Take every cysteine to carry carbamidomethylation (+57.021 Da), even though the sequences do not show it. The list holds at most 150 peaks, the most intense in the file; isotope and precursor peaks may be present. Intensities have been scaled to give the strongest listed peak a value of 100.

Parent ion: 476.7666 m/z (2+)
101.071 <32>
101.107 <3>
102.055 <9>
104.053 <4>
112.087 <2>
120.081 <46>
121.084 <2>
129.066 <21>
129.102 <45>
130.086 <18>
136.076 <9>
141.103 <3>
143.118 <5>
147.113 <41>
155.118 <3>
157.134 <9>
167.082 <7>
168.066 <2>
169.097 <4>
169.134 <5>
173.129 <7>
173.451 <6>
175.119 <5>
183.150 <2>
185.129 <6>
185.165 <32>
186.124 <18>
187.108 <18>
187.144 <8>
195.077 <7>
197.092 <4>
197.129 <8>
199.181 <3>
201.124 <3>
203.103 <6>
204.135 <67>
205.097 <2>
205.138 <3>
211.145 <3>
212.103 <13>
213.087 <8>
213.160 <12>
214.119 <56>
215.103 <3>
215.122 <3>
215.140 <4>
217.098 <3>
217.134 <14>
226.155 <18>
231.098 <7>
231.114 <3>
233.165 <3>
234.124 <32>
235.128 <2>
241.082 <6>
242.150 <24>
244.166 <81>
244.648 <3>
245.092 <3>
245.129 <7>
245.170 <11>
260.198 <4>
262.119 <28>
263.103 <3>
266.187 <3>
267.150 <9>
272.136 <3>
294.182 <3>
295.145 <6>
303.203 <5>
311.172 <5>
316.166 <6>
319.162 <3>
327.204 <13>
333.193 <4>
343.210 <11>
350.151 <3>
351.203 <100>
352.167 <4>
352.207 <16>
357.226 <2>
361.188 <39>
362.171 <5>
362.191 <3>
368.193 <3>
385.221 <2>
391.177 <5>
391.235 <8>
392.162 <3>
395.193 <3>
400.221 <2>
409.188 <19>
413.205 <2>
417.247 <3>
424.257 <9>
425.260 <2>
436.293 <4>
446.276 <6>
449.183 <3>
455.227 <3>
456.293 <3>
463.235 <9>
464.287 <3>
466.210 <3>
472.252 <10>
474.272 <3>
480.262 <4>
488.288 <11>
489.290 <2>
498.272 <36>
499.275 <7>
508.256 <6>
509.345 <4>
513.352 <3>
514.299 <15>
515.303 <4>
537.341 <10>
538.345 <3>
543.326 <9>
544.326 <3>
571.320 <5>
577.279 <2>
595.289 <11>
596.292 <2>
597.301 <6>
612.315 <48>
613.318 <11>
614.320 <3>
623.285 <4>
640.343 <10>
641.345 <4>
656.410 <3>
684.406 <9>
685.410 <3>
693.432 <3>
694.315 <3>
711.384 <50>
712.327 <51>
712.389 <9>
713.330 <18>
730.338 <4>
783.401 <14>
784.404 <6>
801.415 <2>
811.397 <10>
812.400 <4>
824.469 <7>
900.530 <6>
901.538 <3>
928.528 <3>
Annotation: 147.11 [y1 +K], 204.14 [y2 +G], 351.20 [y3 +F], 498.27 [y4 +F], 612.32 [y5 +N], 711.38 [y6 +V], 824.47 [y7 +I], 129.07 [b2 +GA], 242.15 [b3 +I], 129.10 [y1-H2O], 130.09 [y1-NH3], 186.12 [y2-H2O], 187.11 [y2-NH3], 333.19 [y3-H2O], 480.26 [y4-H2O], 595.29 [y5-NH3], 101.07 [a2], 327.20 [int(IVN)], 352.17 [int(FFG)], 361.19 [int(VNF)], 409.19 [int(NFF)], 466.21 [int(NFFG)], 474.27 [int(IVNF)], 508.26 [int(VNFF)], 101.11 [immonium K], 120.08 [immonium F], 121.08 [immonium F isotope], 205.14 [y2 isotope], 352.21 [y3 isotope], 362.19 [int(VNF) isotope], 499.28 [y4 isotope], 596.29 [y5-NH3 isotope], 613.32 [y5 isotope], 614.32 [y5 2nd isotope], 712.39 [y6 isotope]
Potential peptides:
* GAIVNFFGK	99%
PTMs: none
Precursor error: +0.9 ppm
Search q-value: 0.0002
From protein: Lipid A biosynthesis (KDO)2-(Lauroyl)-lipid IVA acyltransferase (htrB, D5RA60)
Protein's organism: Fusobacterium nucleatum
Observed mass: 951.519 Da
Residues whose order the peaks leave open: G1-A2

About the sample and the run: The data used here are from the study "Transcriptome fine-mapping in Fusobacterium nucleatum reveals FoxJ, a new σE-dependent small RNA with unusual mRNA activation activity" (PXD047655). The biological source of the sample is Fusobacterium nucleatum subsp. nucleatum ATCC 23726. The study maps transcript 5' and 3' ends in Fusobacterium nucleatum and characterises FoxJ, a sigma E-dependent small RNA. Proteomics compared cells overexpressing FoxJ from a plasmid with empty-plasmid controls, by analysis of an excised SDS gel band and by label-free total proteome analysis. Experimental condition: strain: ATCC 23726; material: cells; genome: NZ_CP028109.1. Protein cleavage by trypsin. Acquisition details: instrument Orbitrap Fusion, fragmentation HCD.